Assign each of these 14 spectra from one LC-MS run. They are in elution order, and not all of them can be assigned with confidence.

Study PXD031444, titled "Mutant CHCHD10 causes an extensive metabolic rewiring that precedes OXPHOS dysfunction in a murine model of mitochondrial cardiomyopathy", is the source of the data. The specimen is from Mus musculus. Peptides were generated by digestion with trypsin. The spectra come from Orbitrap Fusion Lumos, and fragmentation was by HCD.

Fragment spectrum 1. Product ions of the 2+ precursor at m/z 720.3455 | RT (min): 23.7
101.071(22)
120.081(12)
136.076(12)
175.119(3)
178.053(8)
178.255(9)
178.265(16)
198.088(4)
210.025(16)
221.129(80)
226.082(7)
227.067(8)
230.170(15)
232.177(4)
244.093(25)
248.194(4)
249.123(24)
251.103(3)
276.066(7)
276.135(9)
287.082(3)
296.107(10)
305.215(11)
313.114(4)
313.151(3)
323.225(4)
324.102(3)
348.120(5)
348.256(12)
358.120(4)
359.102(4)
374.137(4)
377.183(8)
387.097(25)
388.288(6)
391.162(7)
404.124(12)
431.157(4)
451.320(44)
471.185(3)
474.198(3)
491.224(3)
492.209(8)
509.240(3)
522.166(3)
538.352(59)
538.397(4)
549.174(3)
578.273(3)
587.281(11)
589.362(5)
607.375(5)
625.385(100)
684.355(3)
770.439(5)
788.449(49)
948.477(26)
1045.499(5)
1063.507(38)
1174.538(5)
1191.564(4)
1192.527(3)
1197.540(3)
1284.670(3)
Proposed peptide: TFQDC[Carbamidomethyl]YSSK[TMTpro] (0.99)
Explained intensity: 75% | Neutral mass: 1438.676 Da | Residues the ladder does not order: T1-F2
Assigned peaks: 451.320 -> y1, 538.352 -> y2, 625.385 -> y3, 788.449 -> y4, 948.477 -> y5, 1063.507 -> y6, 1191.564 -> y7, 249.123 -> b2, 377.183 -> b3, 492.209 -> b4, 607.375 -> y3-H2O, 770.439 -> y4-H2O, 1045.499 -> y6-H2O, 1174.538 -> y7-NH3, 587.281 -> y7-H2O++, 474.198 -> b4-H2O, 221.129 -> a2, 244.093 -> internal QD, 251.103 -> internal YS, 276.066 -> internal DC[Carbamidomethyl], 276.135 -> internal FQ, 296.107 -> internal C[Carbamidomethyl]Y-CO, 324.102 -> internal C[Carbamidomethyl]Y, 391.162 -> internal FQD, 404.124 -> internal QDC[Carbamidomethyl], 101.071 -> immonium Q, 120.081 -> immonium F, 136.076 -> immonium Y, 305.215 -> whole tag

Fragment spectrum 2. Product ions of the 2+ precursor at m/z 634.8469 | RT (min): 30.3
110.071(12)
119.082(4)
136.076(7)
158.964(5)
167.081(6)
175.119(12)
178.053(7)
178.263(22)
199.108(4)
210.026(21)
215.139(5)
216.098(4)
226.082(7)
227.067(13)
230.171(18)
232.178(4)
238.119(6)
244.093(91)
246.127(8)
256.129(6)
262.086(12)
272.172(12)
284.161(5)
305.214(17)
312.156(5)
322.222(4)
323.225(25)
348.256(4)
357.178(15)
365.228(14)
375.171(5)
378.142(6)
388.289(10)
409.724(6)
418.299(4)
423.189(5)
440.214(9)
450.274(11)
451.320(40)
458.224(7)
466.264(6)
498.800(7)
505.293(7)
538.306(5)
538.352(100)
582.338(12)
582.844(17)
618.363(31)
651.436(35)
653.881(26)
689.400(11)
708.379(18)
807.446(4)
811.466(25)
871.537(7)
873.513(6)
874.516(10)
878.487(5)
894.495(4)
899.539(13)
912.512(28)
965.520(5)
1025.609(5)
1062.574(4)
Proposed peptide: DQITC[Carbamidomethyl]ISK[TMTpro] (0.99)
Explained intensity: 48% | Neutral mass: 1267.679 Da | Residues the ladder does not order: D1-Q2
Assigned peaks: 451.320 -> y1, 538.352 -> y2, 651.436 -> y3, 811.466 -> y4, 912.512 -> y5, 244.093 -> b2, 357.178 -> b3, 458.224 -> b4, 226.082 -> b2-H2O, 227.067 -> b2-NH3, 440.214 -> b4-H2O, 216.098 -> a2, 215.139 -> internal IT, 262.086 -> internal TC[Carbamidomethyl], 375.171 -> internal ITC[Carbamidomethyl], 305.214 -> whole tag

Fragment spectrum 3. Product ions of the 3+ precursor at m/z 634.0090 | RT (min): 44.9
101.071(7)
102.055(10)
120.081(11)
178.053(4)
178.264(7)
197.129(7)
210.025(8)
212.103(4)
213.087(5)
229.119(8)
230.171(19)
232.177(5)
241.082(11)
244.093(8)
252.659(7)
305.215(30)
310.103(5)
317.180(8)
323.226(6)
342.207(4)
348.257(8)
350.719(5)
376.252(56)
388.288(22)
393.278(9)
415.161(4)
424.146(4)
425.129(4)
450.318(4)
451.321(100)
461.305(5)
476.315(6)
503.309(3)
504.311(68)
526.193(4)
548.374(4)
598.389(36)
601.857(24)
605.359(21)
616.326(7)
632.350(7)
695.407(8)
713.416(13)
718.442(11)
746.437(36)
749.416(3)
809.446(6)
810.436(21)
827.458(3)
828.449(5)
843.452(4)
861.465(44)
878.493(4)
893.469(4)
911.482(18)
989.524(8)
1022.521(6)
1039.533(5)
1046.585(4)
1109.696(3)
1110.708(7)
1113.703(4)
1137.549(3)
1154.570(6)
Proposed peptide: [TMTpro]-AQEIDQTN[Ammonia-loss]DFK[TMTpro] (0.35)
Neutral mass: 1899.005 Da
Assigned peaks: 451.321 -> y1, 598.389 -> y2, 713.416 -> y3, 810.436 -> y4, 911.482 -> y5, 1039.533 -> y6, 1154.570 -> y7, 376.252 -> b1, 504.311 -> b2, 746.437 -> b4, 861.465 -> b5, 989.524 -> b6, 695.407 -> y3-H2O, 893.469 -> y5-H2O, 1022.521 -> y6-NH3, 1137.549 -> y7-NH3, 616.326 -> b3-NH3, 843.452 -> b5-H2O, 348.257 -> a1, 476.315 -> a2, 605.359 -> a3, 718.442 -> a4, 229.119 -> internal ID, 244.093 -> internal DQ, 101.071 -> immonium Q, 102.055 -> immonium E, 120.081 -> immonium F, 305.215 -> whole tag

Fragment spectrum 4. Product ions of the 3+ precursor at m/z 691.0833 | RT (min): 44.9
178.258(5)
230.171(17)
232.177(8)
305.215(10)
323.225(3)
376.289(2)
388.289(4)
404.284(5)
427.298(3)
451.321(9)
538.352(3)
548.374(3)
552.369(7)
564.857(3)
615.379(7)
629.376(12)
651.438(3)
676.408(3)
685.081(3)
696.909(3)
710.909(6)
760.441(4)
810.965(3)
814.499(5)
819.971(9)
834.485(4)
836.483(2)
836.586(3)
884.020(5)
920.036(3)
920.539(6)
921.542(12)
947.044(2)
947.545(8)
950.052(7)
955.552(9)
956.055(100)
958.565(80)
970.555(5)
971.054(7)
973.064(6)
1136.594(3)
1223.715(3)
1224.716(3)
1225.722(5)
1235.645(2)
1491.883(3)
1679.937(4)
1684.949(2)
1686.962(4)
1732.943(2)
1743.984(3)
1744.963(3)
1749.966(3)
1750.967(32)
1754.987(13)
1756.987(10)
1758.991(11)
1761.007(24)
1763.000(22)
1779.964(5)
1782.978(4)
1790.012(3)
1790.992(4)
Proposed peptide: [TMTpro]-VK[TMTpro]VGNEYVTK[TMTpro], carrying a sodium ion in place of a proton (+21.982 Da) at an undetermined site (0.40)
Neutral mass: 2070.228 Da
Assigned peaks: 451.321 -> y1, 552.369 -> y2, 651.438 -> y3, 814.499 -> y4, 1136.594 -> y7, 834.485 -> y9++, 404.284 -> b1, 836.586 -> b2, 629.376 -> b6++, 710.909 -> b7++, 760.441 -> b8++, 810.965 -> b9++, 376.289 -> a1, 685.081 -> p-H2O+++, 305.215 -> whole tag

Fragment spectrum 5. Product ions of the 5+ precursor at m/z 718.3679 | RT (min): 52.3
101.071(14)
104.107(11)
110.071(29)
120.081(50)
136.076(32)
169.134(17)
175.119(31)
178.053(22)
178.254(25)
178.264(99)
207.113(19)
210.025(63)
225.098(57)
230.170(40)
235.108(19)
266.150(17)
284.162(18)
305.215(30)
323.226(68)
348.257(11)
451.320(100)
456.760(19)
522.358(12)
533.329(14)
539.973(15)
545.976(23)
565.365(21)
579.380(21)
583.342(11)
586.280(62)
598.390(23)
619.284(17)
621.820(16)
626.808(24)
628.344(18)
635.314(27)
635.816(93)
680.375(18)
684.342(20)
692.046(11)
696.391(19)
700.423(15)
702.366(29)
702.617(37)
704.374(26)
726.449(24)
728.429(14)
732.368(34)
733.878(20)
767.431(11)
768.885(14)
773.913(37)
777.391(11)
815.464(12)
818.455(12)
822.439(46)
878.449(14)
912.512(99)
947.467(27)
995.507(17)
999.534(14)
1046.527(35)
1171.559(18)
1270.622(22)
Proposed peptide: [TMTpro]-SHPSEAEEVPVSFDQPPEGTHLPSYNK[TMTpro] at M+1 (0.90)
Explained intensity: 46% | Neutral mass: 3586.803 Da (M+1 peak) | Residues the ladder does not order: S1-E8, F13-Q15, P17-L22
Assigned peaks: 451.320 -> y1, 565.365 -> y2, 728.429 -> y3, 815.464 -> y4, 912.512 -> y5, 456.760 -> y5++, 773.913 -> y11++, 822.439 -> y12++, 1171.559 -> b8, 586.280 -> b8++, 1270.622 -> b9, 635.816 -> b9++, 684.342 -> b10++, 733.878 -> b11++, 777.391 -> b12++, 626.808 -> b9-H2O++, 266.150 -> internal PVS-H2O, 284.162 -> internal PVS, 619.284 -> internal PPEGTH, 635.314 -> internal PEGTHL, 101.071 -> immonium Q, 110.071 -> immonium H, 120.081 -> immonium F, 136.076 -> immonium Y, 305.215 -> whole tag

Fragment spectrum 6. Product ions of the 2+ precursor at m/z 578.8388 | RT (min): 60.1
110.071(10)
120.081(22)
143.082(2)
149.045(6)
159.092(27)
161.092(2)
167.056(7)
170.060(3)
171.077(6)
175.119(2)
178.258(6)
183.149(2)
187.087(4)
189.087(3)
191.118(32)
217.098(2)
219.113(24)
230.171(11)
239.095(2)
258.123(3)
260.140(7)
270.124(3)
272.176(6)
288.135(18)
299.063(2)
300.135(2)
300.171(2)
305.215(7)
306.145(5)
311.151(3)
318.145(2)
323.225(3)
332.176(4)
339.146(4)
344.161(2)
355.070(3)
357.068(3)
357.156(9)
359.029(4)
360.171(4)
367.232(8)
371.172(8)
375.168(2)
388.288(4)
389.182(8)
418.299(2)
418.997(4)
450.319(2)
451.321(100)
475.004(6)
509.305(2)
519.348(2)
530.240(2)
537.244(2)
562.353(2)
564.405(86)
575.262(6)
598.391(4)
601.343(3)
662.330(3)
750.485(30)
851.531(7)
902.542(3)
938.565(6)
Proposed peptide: AFSTWLK[TMTpro] (0.98)
Explained intensity: 72% | Neutral mass: 1155.663 Da | Residues the ladder does not order: A1-F2
Assigned peaks: 451.321 -> y1, 564.405 -> y2, 750.485 -> y3, 851.531 -> y4, 938.565 -> y5, 219.113 -> b2, 306.145 -> b3, 288.135 -> b3-H2O, 389.182 -> b4-H2O, 575.262 -> b5-H2O, 191.118 -> a2, 161.092 -> internal ST-CO, 171.077 -> internal ST-H2O, 189.087 -> internal ST, 272.176 -> internal WL-CO, 300.171 -> internal WL, 357.156 -> internal STW-H2O, 375.168 -> internal STW, 120.081 -> immonium F, 159.092 -> immonium W, 305.215 -> whole tag

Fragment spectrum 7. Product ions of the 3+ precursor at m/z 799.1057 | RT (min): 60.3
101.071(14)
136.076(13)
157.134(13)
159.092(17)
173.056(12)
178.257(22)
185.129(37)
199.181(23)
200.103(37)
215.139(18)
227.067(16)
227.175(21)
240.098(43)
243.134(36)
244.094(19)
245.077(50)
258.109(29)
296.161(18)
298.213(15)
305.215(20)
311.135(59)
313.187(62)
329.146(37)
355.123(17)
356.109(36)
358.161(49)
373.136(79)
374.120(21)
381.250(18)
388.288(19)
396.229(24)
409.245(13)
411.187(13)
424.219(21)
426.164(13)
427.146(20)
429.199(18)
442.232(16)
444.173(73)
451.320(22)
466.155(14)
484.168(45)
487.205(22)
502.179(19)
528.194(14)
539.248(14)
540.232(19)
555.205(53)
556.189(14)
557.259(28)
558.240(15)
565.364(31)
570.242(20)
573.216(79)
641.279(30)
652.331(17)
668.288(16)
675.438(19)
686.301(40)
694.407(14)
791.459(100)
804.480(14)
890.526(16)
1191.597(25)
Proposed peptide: ELK[TMTpro]ETEGWDIVPENK[TMTpro] (0.99)
Explained intensity: 19% | Neutral mass: 2394.295 Da | Residues the ladder does not order: E1-L2, T5-I10
Assigned peaks: 451.320 -> y1, 565.364 -> y2, 694.407 -> y3, 791.459 -> y4, 396.229 -> y4++, 890.526 -> y5, 243.134 -> b2, 675.438 -> b3, 804.480 -> b4, 215.139 -> a2, 159.092 -> immonium W, 305.215 -> whole tag

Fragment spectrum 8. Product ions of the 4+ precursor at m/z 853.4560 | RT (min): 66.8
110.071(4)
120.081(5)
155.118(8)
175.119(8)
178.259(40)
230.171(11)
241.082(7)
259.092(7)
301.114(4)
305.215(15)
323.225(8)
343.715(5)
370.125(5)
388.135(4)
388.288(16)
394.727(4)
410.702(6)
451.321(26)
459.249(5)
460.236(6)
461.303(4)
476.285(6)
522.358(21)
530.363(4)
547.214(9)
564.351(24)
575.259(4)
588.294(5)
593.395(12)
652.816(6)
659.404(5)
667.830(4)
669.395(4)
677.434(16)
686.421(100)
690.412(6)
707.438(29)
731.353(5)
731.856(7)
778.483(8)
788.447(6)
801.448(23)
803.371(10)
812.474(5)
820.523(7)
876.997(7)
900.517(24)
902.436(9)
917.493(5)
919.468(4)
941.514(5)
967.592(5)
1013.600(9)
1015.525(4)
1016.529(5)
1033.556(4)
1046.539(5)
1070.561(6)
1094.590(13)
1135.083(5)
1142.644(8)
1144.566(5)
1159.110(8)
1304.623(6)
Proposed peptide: K[TMTpro]MLTGSGDPK[TMTpro]EEEEEELVDPLTTVR (0.95)
Explained intensity: 52% | Neutral mass: 3409.795 Da | Residues the ladder does not order: K1-M2, G5-D8, P9-K10, P20-L21
Assigned peaks: 175.119 -> y1, 476.285 -> y4, 686.421 -> y6, 343.715 -> y6++, 801.448 -> y7, 900.517 -> y8, 1013.600 -> y9, 1142.644 -> y10, 1159.110 -> y17++, 564.351 -> b2, 677.434 -> b3, 778.483 -> b4, 1094.590 -> b8, 812.474 -> b10++, 876.997 -> b11++, 941.514 -> b12++, 1070.561 -> b14++, 1135.083 -> b15++, 1046.539 -> b23+++, 669.395 -> y6-NH3, 241.082 -> internal EE-H2O, 259.092 -> internal EE, 370.125 -> internal EEE-H2O, 388.135 -> internal EEE, 530.363 -> internal PK[TMTpro], 659.404 -> internal PK[TMTpro]E, 788.447 -> internal PK[TMTpro]EE, 917.493 -> internal PK[TMTpro]EEE, 305.215 -> whole tag

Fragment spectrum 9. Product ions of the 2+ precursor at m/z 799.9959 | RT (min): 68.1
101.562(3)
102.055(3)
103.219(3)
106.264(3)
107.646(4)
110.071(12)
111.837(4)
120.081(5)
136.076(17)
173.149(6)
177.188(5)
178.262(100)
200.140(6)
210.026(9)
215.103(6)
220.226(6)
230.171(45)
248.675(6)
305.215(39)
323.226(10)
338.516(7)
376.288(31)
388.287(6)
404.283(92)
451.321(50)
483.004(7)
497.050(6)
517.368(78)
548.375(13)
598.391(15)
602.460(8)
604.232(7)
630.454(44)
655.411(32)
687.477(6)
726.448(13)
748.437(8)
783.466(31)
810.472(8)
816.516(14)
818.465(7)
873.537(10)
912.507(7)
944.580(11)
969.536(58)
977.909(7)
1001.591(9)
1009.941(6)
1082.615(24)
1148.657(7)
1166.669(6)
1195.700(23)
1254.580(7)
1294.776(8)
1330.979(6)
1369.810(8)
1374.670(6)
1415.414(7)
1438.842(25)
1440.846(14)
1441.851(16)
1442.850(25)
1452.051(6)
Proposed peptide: [TMTpro]-VLIGEGAGFK[TMTpro] (0.99)
Explained intensity: 57% | Neutral mass: 1597.977 Da | Residues the ladder does not order: none
Assigned peaks: 451.321 -> y1, 598.391 -> y2, 655.411 -> y3, 726.448 -> y4, 783.466 -> y5, 912.507 -> y6, 969.536 -> y7, 1082.615 -> y8, 1195.700 -> y9, 404.283 -> b1, 517.368 -> b2, 630.454 -> b3, 687.477 -> b4, 816.516 -> b5, 873.537 -> b6, 944.580 -> b7, 1001.591 -> b8, 1148.657 -> b9, 376.288 -> a1, 602.460 -> a3, 102.055 -> immonium E, 120.081 -> immonium F, 305.215 -> whole tag

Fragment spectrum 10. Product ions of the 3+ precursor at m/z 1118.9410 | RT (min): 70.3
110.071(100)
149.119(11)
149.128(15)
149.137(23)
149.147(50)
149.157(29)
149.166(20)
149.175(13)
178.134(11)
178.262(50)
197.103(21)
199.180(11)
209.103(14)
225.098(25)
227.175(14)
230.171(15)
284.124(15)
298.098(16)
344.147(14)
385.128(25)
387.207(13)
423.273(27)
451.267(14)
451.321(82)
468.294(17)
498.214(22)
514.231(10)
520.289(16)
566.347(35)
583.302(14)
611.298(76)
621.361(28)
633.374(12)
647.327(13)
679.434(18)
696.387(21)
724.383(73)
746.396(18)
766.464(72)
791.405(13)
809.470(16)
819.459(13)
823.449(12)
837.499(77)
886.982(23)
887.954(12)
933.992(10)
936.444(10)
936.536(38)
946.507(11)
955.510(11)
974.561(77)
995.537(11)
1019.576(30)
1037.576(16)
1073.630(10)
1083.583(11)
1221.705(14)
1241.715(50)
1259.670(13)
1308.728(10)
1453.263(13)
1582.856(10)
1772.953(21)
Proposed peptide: LLSHC[Carbamidomethyl]LLVTLASHHPADFTPAVHASLDK[TMTpro] (0.99)
Explained intensity: 71% | Neutral mass: 3353.801 Da | Residues the ladder does not order: S3-H4, L7-V8, L10-A11, P15-T19, P20-A21
Assigned peaks: 451.321 -> y1, 566.347 -> y2, 679.434 -> y3, 766.464 -> y4, 837.499 -> y5, 974.561 -> y6, 1073.630 -> y7, 1241.715 -> y9, 621.361 -> y9++, 1772.953 -> y14, 886.982 -> y14++, 955.510 -> y15++, 227.175 -> b2, 451.267 -> b4, 611.298 -> b5, 724.383 -> b6, 936.536 -> b8, 1037.576 -> b9, 1221.705 -> b11, 1308.728 -> b12, 1582.856 -> b14, 946.507 -> y15-H2O++, 819.459 -> b7-H2O, 1019.576 -> b9-H2O, 199.180 -> a2, 423.273 -> a4, 583.302 -> a5, 696.387 -> a6, 197.103 -> internal SH-CO, 209.103 -> internal HA, 225.098 -> internal SH, 284.124 -> internal PAD, 298.098 -> internal HC[Carbamidomethyl], 385.128 -> internal SHC[Carbamidomethyl], 387.207 -> internal C[Carbamidomethyl]LL, 498.214 -> internal LSHC[Carbamidomethyl], 110.071 -> immonium H

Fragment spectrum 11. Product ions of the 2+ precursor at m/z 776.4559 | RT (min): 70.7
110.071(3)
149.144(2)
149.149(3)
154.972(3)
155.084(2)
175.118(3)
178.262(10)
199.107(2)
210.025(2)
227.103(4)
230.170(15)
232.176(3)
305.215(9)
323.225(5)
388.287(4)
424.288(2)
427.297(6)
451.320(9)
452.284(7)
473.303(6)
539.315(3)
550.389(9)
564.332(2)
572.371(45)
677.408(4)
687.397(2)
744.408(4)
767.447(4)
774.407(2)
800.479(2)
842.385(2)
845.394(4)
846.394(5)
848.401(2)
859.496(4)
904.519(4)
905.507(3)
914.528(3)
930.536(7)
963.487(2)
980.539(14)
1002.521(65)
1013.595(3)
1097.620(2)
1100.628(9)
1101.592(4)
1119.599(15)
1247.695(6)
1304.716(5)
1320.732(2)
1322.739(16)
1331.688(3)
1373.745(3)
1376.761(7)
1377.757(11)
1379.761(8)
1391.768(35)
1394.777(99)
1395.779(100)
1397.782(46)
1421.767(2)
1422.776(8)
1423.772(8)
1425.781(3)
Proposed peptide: [TMTpro]-FSVNLDVK[TMTpro] plus a sodium ion in place of a proton (+21.982 Da), site not determined (0.90)
Neutral mass: 1550.897 Da
Assigned peaks: 451.320 -> y1, 550.389 -> y2, 687.397 -> y3, 800.479 -> y4, 914.528 -> y5, 1013.595 -> y6, 1100.628 -> y7, 452.284 -> b1, 539.315 -> b2, 1002.521 -> b6, 1101.592 -> b7, 424.288 -> a1, 767.447 -> p-H2O++, 305.215 -> whole tag

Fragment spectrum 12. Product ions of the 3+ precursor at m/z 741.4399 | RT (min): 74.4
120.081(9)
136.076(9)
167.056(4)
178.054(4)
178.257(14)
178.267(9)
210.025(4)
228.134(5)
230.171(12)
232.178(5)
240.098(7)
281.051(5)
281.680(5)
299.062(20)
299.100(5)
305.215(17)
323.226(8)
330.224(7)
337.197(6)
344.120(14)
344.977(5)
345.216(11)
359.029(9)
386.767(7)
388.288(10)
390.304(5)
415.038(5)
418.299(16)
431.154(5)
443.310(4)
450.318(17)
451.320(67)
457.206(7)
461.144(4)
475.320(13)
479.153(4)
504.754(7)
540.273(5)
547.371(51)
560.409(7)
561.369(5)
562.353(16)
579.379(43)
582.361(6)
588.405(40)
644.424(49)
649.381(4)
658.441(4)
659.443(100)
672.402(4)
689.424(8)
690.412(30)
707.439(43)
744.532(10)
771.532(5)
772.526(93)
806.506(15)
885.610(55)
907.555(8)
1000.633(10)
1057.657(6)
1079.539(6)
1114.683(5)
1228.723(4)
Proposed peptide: [TMTpro]-LGIAILN[Deamidated]GGNSTVQQK[TMTpro] (0.99)
Explained intensity: 64% | Neutral mass: 2221.298 Da | Residues the ladder does not order: none
Assigned peaks: 451.320 -> y1, 579.379 -> y2, 707.439 -> y3, 806.506 -> y4, 907.555 -> y5, 418.299 -> b1, 475.320 -> b2, 588.405 -> b3, 659.443 -> b4, 772.526 -> b5, 885.610 -> b6, 1000.633 -> b7, 1057.657 -> b8, 1114.683 -> b9, 1228.723 -> b10, 561.369 -> y2-H2O, 562.353 -> y2-NH3, 281.680 -> y2-NH3++, 689.424 -> y3-H2O, 690.412 -> y3-NH3, 390.304 -> a1, 560.409 -> a3, 744.532 -> a5, 228.134 -> internal VQ, 344.120 -> internal N[Deamidated]GGN, 305.215 -> whole tag

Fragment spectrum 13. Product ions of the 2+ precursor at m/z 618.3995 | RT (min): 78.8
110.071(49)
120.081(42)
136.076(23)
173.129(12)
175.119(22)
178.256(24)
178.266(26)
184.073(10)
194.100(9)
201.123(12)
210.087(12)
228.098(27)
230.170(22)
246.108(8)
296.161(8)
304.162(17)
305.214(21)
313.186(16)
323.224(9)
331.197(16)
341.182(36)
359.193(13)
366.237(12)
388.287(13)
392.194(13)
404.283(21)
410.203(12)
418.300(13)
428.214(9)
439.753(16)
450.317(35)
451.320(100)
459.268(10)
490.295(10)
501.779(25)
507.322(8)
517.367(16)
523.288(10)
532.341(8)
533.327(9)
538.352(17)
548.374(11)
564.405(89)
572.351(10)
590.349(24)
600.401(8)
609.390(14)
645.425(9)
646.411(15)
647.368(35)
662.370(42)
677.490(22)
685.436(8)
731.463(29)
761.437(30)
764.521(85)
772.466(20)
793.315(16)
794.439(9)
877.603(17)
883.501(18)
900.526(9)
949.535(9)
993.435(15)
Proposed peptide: ASSLISLLK[TMTpro] (0.99)
Explained intensity: 34% | Neutral mass: 1234.784 Da | Residues the ladder does not order: A1-S3
Assigned peaks: 451.320 -> y1, 564.405 -> y2, 677.490 -> y3, 764.521 -> y4, 877.603 -> y5, 246.108 -> b3, 359.193 -> b4, 228.098 -> b3-H2O, 341.182 -> b4-H2O, 331.197 -> a4, 609.390 -> p-H2O++, 305.214 -> whole tag

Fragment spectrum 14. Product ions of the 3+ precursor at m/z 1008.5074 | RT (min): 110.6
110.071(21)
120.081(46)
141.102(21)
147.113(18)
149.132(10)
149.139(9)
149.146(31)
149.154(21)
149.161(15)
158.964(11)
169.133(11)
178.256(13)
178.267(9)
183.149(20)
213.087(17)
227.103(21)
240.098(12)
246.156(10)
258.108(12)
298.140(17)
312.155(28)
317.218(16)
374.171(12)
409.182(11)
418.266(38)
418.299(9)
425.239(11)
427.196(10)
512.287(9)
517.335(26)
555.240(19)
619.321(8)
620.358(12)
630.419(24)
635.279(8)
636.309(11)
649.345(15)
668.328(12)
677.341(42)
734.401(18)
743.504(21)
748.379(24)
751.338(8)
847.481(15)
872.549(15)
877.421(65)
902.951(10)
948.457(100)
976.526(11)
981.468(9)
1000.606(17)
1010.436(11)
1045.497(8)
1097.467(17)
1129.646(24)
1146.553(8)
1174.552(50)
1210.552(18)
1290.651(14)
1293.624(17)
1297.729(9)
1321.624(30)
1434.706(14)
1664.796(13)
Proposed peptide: [TMTpro]-ISN[Deamidated]GGLEEGQPVDLVLSC[Carbamidomethyl]VDNFEAR (0.95)
Explained intensity: 16% | Neutral mass: 3022.500 Da | Residues the ladder does not order: S2-N3, E8-Q10, P11-V15, C18-V19, N21-E23, A24-R25
Assigned peaks: 246.156 -> y2, 636.309 -> y5, 751.338 -> y6, 1010.436 -> y8, 1097.467 -> y9, 1210.552 -> y10, 418.299 -> b1, 620.358 -> b3, 734.401 -> b5, 847.481 -> b6, 976.526 -> b7, 1290.651 -> b10, 120.081 -> immonium F